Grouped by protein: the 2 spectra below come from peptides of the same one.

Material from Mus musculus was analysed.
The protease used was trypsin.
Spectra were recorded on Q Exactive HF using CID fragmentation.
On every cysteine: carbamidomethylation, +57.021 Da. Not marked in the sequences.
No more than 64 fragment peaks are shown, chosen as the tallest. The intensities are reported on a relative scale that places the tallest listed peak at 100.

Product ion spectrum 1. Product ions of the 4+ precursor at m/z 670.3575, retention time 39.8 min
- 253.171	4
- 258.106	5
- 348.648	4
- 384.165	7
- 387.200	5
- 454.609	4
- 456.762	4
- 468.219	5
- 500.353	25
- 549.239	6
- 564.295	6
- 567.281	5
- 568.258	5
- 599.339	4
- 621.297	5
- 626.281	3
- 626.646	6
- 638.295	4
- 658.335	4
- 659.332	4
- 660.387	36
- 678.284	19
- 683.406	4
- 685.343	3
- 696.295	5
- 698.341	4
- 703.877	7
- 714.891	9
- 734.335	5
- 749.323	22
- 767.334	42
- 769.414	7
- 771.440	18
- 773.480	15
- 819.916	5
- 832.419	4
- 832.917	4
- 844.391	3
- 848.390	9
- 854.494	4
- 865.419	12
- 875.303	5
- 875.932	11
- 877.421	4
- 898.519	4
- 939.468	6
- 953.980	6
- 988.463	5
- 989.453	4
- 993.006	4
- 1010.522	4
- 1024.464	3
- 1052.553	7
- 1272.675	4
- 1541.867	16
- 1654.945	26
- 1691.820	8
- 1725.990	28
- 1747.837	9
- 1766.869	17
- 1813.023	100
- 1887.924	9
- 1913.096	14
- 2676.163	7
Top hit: EATHQEAVSALLRPCLELCLLVR 99%
Assignments: 1813.023 = y15+, 767.334 = b7+, 660.387 = y5+, 1725.990 = y14+, 1654.945 = y13+, 500.353 = y4+, 749.323 = b7-H2O+, 678.284 = b6-H2O+, 771.440 = y12++, 1541.867 = y12+, 773.480 = y6+, 714.891 = y11++, 848.390 = b8-H2O+, 1887.924 = b17-H2O+, 384.165 = b7++, 703.877 = b13++, 549.239 = b5-H2O+, 468.219 = b9-H2O++, 696.295 = b6+, 832.917 = b15++ isotope, 1272.675 = y10+, 854.494 = y14-H2O++, 348.648 = b6++, 832.419 = b15++, 1024.464 = b10+

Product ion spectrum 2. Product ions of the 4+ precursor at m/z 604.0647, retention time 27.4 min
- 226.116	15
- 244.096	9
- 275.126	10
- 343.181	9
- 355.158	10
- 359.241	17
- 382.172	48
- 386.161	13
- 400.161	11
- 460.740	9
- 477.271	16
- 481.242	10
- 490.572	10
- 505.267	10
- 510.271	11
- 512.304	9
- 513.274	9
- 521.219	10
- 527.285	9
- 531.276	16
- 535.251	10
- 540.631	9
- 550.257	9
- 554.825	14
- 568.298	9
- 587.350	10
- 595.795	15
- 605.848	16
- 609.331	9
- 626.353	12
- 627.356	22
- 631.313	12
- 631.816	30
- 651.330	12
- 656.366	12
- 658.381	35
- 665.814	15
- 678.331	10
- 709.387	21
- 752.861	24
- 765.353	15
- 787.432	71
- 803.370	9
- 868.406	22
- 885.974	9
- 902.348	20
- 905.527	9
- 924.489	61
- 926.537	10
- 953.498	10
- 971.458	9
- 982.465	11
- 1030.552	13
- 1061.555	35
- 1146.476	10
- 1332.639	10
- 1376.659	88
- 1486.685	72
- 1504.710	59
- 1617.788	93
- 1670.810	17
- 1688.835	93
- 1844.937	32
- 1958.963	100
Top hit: LLEVNGVALQDAEHHEAVEALR 99%
Assignments: 1958.963 = y18+, 1688.835 = y15+, 1617.788 = y14+, 1376.659 = y12+, 1486.685 = y13-H2O+, 787.432 = y7+, 924.489 = y8+, 1504.710 = y13+, 1061.555 = y9+, 658.381 = y6+, 1844.937 = y17+, 752.861 = y13++, 359.241 = y3+, 1670.810 = y15-H2O+, 531.276 = y9++, 595.795 = y10++, 631.313 = y11++, 626.353 = b6+, 275.126 = internal-HH, 587.350 = y5+, 609.331 = b6-NH3+, 971.458 = y18-NH3++

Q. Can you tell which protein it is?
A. Protein scribble homolog (Scrib, Q80U72).